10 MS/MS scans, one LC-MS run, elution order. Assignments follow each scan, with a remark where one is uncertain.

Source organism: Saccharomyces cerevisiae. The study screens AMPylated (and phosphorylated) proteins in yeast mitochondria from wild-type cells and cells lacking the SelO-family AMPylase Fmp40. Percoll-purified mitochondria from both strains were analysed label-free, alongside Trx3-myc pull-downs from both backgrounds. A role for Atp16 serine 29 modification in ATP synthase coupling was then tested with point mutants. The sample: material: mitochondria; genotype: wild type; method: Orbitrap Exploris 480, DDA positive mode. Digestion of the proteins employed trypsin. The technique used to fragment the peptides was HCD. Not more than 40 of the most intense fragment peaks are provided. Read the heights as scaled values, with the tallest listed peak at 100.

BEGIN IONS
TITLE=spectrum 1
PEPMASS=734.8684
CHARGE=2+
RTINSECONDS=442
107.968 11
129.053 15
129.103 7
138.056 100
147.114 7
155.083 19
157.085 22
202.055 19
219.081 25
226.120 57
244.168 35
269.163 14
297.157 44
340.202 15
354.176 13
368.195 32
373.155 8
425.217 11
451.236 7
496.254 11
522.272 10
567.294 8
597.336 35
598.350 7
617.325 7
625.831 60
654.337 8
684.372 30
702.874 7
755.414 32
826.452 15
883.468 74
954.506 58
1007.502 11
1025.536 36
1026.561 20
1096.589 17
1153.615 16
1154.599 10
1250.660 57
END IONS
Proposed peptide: AM[+15.9949]PGAAAGAASPQQPK, probability 99%
Mods: oxidation on M2; Share of listed intensity explained: 71%; Bond coverage: 12 of 15; Source protein: Mitochondrial import receptor subunit TOM6 (TOM6, P33448); Protein positions: 6-21; Peptide ends: one end was not made by the enzyme
Identified fragments:
129.103  y(1)-H2O
147.114  y(1)
155.083  b(2)-CH4SO
219.081  b(2)
226.120  int(PQ)
244.168  y(2)
297.157  int(PGAA)
368.195  int(PGAAA)
373.155  b(4)
425.217  int(PGAAAG)
451.236  b(6)-CH4SO
522.272  b(7)-CH4SO
597.336  y(5)
617.325  y(14)-NH3^2
625.831  y(14)^2
684.372  y(6)
702.874  precursor-CH4SO^2
755.414  y(7)
826.452  y(8)
883.468  y(9)
954.506  y(10)
1025.536  y(11)
1096.589  y(12)
1153.615  y(13)
1250.660  y(14)

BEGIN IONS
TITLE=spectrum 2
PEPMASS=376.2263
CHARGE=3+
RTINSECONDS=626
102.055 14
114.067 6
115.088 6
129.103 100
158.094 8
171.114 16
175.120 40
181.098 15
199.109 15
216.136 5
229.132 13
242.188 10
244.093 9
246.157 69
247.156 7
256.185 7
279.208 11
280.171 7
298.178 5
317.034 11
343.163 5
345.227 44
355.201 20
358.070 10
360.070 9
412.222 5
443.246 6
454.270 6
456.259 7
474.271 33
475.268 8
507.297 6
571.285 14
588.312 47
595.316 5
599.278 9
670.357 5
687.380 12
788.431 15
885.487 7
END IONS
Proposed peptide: LKPTVNEVAR, probability 99%
Mods: none; Share of listed intensity explained: 65%; Bond coverage: 9 of 9; Source protein: Cytochrome c oxidase subunit 4, mitochondrial (COX4, P04037); Protein positions: 124-133; Peptide ends: one end was not made by the enzyme
Identified fragments:
102.055  immonium E
158.094  y(1)-NH3
171.114  int(VA)
175.120  y(1)
181.098  int(PT-H2O)
199.109  int(PT)
229.132  y(2)-NH3
242.188  b(2)
244.093  int(NE)
246.157  y(2)
298.178  int(PTV)
343.163  int(VNE)
345.227  y(3)
412.222  int(PTVN)
443.246  y(8)^2
456.259  y(4)-H2O
474.271  y(4)
507.297  y(9)^2
571.285  y(5)-NH3
588.312  y(5)
670.357  y(6)-NH3
687.380  y(6)
788.431  y(7)
885.487  y(8)

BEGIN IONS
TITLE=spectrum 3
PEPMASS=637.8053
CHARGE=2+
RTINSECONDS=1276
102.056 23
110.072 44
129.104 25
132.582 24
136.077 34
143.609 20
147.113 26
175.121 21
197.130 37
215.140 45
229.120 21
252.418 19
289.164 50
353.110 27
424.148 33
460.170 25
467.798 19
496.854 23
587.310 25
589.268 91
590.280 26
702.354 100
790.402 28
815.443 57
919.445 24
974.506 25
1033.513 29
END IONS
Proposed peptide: EGDSAILGQN[+0.9840]GGR, probability 85%; another sequence or form, probability 15%
Mods: deamidation on N10; Share of listed intensity explained: 40%; Bond coverage: 5 of 12; Source protein: [Pyruvate dehydrogenase [acetyl-transferring]]-phosphatase 2, mitochondrial (PTC6, P25646); Protein positions: 147-159
Identified fragments:
102.056  a(1)
175.121  y(1)
289.164  y(3)
460.170  b(5)
589.268  y(6)
702.354  y(7)
815.443  y(8)

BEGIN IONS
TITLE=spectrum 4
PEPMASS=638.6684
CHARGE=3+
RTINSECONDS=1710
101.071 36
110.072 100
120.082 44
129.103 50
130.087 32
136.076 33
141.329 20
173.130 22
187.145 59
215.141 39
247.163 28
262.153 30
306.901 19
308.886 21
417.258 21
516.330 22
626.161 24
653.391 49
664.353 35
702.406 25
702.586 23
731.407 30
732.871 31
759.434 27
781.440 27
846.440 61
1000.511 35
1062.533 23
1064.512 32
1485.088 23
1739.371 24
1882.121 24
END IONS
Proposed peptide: LSTFHGNDFLQHVNRK via the M+1 peak, probability 90%
Mods: none; Share of listed intensity explained: 44%; Bond coverage: 6 of 15; Source protein: Ribosome assembly protein RSM22, mitochondrial (RSM22, P36056); Protein positions: 613-628
Identified fragments:
101.071  immonium Q
110.072  immonium H
120.082  immonium F
129.103  y(1)-H2O
130.087  y(1)-NH3
173.130  a(2)
417.258  y(3)
516.330  y(4)
653.391  y(5)
664.353  y(11)^2
732.871  y(12)^2
781.440  y(6)

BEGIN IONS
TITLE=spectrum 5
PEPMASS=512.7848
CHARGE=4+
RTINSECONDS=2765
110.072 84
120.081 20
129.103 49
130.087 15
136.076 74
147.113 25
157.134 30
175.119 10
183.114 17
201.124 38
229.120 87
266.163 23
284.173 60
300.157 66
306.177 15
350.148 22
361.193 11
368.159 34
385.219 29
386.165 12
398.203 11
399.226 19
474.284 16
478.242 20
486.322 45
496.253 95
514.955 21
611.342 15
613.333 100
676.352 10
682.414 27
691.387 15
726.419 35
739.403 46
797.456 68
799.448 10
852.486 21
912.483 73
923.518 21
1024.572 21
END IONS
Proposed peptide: QFTKKYN[+0.9840]LTAIGAHIWR, probability 55%; Q[+0.9840]FTKKYNLTAIGAHIWR, probability 30%; another sequence or form, probability 15%
Source protein: Large ribosomal subunit protein mL38 (MRPL35, Q06678); Protein positions: 324-340
Identified fragments (top candidate):
110.072  immonium H
120.081  immonium F
136.076  immonium Y
175.119  y(1)
306.177  y(4)^2
361.193  y(2)
474.284  y(3)
611.342  y(4)
739.403  y(6)
852.486  y(7)
923.518  y(8)
1024.572  y(9)

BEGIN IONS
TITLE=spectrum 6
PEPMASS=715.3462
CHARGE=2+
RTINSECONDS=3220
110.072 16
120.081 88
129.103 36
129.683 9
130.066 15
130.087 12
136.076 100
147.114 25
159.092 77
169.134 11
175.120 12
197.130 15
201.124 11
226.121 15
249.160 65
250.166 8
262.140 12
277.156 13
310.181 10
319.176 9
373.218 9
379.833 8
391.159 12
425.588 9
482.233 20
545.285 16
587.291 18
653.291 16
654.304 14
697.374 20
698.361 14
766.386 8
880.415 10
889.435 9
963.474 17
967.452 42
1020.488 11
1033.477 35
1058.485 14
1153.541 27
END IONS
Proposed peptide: YLWSNINNN[+0.9840]YK, probability 35%; YLWSNINN[+0.9840]NYK, probability 30%; YLWSNIN[+0.9840]NNYK, probability 30%
The fragments leave the site open.
Source protein: Small ribosomal subunit protein uS3m (VAR1, P02381); Protein positions: 357-367
Identified fragments (top candidate):
129.103  y(1)-H2O
130.087  y(1)-NH3
136.076  immonium Y
147.114  y(1)
159.092  immonium W
249.160  a(2)
277.156  b(2)
310.181  y(2)
653.291  y(5)
766.386  y(6)
880.415  y(7)
967.452  y(8)
1153.541  y(9)

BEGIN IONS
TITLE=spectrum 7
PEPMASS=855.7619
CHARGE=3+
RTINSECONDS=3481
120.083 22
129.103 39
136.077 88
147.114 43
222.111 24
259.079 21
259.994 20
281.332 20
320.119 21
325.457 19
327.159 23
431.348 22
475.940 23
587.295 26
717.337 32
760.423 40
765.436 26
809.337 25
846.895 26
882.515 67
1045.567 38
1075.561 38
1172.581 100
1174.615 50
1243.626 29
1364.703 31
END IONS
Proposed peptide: DRPIISSLYEM[+15.9949]APDEADTLNAVK via the M+1 peak, probability 90%
Mods: oxidation on M11; Share of listed intensity explained: 54%; Bond coverage: 7 of 22; Source protein: Genetic interactor of prohibitins 3, mitochondrial (GEP3, Q08622); Protein positions: 494-516
Identified fragments:
129.103  y(1)-H2O
136.077  immonium Y
147.114  y(1)
760.423  y(7)
882.515  b(8)
1045.567  b(9)
1172.581  y(11)
1174.615  b(10)
1243.626  y(12)

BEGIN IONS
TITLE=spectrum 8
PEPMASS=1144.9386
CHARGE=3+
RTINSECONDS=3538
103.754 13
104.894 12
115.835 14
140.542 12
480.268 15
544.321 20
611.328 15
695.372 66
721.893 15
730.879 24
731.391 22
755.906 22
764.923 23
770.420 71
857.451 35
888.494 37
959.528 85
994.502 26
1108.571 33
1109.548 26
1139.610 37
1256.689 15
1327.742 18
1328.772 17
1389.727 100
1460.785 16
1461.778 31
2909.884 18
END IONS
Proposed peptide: SSTRPFLVAPSIANSITTEAPAINHSPELANAR, probability 90%
Mods: none; Share of listed intensity explained: 76%; Bond coverage: 13 of 32; Source protein: Large ribosomal subunit protein uL3m (MRPL9, P31334); Protein positions: 20-52; Peptide ends: one end was not made by the enzyme
Identified fragments:
480.268  b(9)^2
544.321  y(5)
611.328  y(11)^2
695.372  y(13)^2
721.893  y(14)-H2O^2
730.879  y(14)^2
755.906  b(15)-H2O^2
764.923  b(15)^2
770.420  y(7)
857.451  y(8)
888.494  b(8)
959.528  b(9)
994.502  y(9)
1108.571  y(10)
1256.689  b(12)
1327.742  b(13)
1389.727  y(13)
1460.785  y(14)

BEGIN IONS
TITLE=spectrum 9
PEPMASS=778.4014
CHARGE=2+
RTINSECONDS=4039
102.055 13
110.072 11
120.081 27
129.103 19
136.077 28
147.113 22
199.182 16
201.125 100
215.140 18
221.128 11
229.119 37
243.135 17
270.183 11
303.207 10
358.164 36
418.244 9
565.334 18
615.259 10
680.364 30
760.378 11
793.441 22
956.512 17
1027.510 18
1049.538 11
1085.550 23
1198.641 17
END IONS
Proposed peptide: DIEIEYIN[+0.9840]GYVVK, probability 99%
Mods: deamidation on N8; Share of listed intensity explained: 74%; Bond coverage: 8 of 12; Source protein: 2-dehydropantoate 2-reductase (PAN5, P38787); Protein positions: 326-338
Identified fragments:
102.055  immonium E
129.103  y(1)-H2O
136.077  immonium Y
147.113  y(1)
201.125  a(2)
215.140  int(IE-CO)
229.119  b(2)
243.135  int(IE)
358.164  b(3)
565.334  y(5)
680.364  y(6)
793.441  y(7)
956.512  y(8)
1085.550  y(9)
1198.641  y(10)

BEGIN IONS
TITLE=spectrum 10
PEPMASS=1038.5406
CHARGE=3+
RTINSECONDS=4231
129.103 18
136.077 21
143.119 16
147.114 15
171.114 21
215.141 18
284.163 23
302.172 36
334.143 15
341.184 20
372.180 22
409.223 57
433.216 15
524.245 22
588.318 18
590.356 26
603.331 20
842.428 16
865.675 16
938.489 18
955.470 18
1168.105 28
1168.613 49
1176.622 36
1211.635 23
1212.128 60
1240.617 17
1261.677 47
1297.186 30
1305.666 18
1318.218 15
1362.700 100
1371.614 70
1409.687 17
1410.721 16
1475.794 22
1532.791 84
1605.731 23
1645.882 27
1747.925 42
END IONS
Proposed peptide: GITSYAVSPYAQKPLQGIFHNAVFN[+0.9840]SFR, probability 85%; another sequence or form, probability 15%
Mods: deamidation on N25; Share of listed intensity explained: 42%; Bond coverage: 9 of 27; Source protein: Cytochrome b-c1 complex subunit 8, mitochondrial (QCR8, P08525); Protein positions: 23-50
Identified fragments:
136.077  immonium Y
143.119  a(2)
171.114  b(2)
284.163  int(VSP)
302.172  int(ITS)
341.184  b(4)-H2O
409.223  y(3)
524.245  y(4)
588.318  int(PYAQK)
938.489  y(16)^2
955.470  y(8)
1168.105  y(20)^2
1168.613  y(20)^2 M+1
1211.635  y(21)^2
1212.128  y(21)^2 M+1
1409.687  y(12)
1747.925  y(15)